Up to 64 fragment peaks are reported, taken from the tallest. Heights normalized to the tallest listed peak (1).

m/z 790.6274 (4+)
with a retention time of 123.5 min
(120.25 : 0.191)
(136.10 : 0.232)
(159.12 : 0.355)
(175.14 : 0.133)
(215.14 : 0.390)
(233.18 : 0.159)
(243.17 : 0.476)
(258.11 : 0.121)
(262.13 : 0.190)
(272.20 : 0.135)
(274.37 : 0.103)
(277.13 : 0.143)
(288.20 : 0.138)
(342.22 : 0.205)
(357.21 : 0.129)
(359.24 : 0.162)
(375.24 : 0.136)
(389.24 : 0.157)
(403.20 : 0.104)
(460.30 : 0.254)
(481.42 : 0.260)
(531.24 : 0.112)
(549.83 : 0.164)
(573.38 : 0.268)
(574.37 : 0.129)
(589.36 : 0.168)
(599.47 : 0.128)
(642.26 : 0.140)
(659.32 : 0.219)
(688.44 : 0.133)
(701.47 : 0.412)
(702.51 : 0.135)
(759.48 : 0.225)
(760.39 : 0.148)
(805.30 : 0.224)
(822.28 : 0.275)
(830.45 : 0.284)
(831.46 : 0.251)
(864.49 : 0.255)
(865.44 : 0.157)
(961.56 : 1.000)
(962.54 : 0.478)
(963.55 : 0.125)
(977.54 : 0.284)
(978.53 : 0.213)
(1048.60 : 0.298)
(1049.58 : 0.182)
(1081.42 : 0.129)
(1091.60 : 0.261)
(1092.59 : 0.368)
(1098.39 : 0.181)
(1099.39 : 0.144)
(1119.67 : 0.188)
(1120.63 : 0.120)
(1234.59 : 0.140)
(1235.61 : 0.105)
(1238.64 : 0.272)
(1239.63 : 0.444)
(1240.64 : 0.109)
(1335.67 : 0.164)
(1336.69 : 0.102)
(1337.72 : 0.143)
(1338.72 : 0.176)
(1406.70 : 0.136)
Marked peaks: 136.10 imm Y, 159.12 imm W, 175.14 y1, 288.20 y2, 342.22 y3-NH3, 359.24 y3, 375.24 a3, 403.20 b3, 460.30 y4, 481.42 y8 2+, 531.24 b4, 573.38 y5, 574.37 y5 iso1, 642.26 b5-NH3, 659.32 b5, 701.47 y6, 702.51 y6 iso1, 805.30 b6-NH3, 822.28 b6, 864.49 y7, 865.44 y7 iso1, 961.56 y8, 962.54 y8 iso1, 1048.60 y9, 1049.58 y9 iso1, 1081.42 b8-NH3, 1098.39 b8, 1099.39 b8 iso1, 1119.67 y10, 1120.63 y10 iso1, 1234.59 y11, 1235.61 y11 iso1, 1335.67 y12, 1336.69 y12 iso1, 1406.70 y13
Interpretation: QC[Carbamidomethyl]NQQYFEVEQWLATDASPYQLTAIR
Confidence: almost certain, 99%
Lower-ranked matches: none close
Monoisotopic mass: 3158.4767 Da; Intensity explained: 56%; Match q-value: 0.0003; Organism: Solanum lycopersicum; Residues whose order the peaks leave open: Q1-N3, F7-E8, V9-L13

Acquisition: This one is from Solanum lycopersicum. Experimental condition: strain: Micro-Tom; material: fruit plastoglobules. The proteins had been digested by trypsin. What were the spectra measured on? Orbitrap Exploris 480. MS2 resolution: low (0.5 m/z tolerance).